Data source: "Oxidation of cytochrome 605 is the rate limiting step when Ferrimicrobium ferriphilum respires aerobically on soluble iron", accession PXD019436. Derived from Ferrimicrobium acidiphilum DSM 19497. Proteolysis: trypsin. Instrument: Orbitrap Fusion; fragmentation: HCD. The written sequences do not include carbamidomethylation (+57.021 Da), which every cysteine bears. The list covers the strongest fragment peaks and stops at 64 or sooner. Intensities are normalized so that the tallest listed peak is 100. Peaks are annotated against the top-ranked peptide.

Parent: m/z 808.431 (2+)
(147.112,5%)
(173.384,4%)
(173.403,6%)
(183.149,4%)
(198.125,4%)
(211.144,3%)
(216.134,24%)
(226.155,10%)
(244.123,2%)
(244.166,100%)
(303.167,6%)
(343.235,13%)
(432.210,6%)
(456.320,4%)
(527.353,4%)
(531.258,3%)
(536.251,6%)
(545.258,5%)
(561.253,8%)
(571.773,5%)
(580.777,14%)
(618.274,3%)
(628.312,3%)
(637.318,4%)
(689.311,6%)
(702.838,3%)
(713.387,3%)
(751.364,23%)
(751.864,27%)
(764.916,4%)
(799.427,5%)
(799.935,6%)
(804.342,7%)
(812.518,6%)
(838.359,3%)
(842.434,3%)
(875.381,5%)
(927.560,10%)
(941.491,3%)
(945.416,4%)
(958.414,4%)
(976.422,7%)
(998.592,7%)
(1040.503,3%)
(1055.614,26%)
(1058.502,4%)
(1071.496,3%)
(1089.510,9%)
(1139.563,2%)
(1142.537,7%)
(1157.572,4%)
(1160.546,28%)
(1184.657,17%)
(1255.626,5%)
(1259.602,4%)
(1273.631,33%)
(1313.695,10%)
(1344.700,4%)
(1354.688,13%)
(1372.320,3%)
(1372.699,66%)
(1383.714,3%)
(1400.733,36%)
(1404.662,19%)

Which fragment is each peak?
- 244.166: y2
- 1372.699: b14
- 1400.733: y14
- 1273.631: b13
- 1160.546: b12
- 1055.614: y11
- 216.134: b2
- 1184.657: y12
- 580.777: b12 2+
- 1354.688: b14-H2O
- 343.235: y3
- 226.155: y2-H2O
- 927.560: y9
- 1313.695: y13
- 1089.510: b11
- 561.253: b5
- 998.592: y10
- 804.342: b8
- 1142.537: b12-H2O
- 976.422: b10
- 799.935: p-H2O 2+ isotope
- 432.210: b4
- 536.251: b11-H2O 2+
- 303.167: b3
- 812.518: y8
- 689.311: b7
- 147.112: y1
- 799.427: p-H2O 2+
- 875.381: b9
- 1255.626: b13-H2O
- 545.258: b11 2+
- 571.773: b12-H2O 2+
- 1344.700: a14
- 637.318: b13 2+
- 958.414: b10-H2O
- 198.125: b2-H2O
- 527.353: y5
- 456.320: y4
- 764.916: y15 2+
- 1383.714: y14-NH3
- 628.312: b13-H2O 2+
- 618.274: b6
- 1071.496: b11-H2O

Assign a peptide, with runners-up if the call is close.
{"SKSEEGAN[Deamidated]ATLALVPK": 0.99}

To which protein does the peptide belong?
Uncharacterized protein (FEAC_00890, A0A0D8FYY8), residues 111 to 126.

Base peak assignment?
Assignment for m/z 244.166: y2, i.e. the last 2 residues (PK), charge 1+.

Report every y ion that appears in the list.
y1, y2, y3, y4, y5, y8, y9, y10, y11, y12, y13, y14 and y15.

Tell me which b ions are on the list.
b2, b3, b4, b5, b6, b7, b8, b9, b10, b11, b12, b13 and b14.